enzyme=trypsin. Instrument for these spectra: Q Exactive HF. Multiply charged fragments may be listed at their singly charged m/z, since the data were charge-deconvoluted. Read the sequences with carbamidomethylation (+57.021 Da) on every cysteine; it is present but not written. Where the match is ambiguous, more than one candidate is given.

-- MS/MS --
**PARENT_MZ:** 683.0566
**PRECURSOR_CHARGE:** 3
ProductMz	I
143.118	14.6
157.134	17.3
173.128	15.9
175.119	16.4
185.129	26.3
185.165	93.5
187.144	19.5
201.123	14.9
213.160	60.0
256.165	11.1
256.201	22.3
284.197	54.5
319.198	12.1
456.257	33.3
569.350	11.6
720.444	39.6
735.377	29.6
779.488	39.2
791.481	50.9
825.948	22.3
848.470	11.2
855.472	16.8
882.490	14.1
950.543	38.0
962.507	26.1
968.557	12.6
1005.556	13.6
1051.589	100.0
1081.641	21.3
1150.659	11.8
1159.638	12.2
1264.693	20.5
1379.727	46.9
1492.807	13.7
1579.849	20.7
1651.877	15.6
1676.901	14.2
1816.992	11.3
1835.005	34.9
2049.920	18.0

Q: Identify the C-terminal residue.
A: Lysine, written K.

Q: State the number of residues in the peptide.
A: Its length is 20 residues.

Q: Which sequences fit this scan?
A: VIALASLDNVTGNPLLHTAK
Match probability: 99%

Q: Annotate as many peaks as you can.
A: y3 319.20, y4 456.26, y9 950.54, y10 1051.59, y11 1150.66, y12 1264.69, y13 1379.73, y14 1492.81, y15 1579.85, y16++ 825.95, y17++ 882.49, y18 1835.01, b2 213.16, b3 284.20, y2-NH3 201.12, y18-H2O 1816.99, a2 185.17, a3 256.20, IA-CO internal 157.13, IA internal 185.13, ALA internal 256.17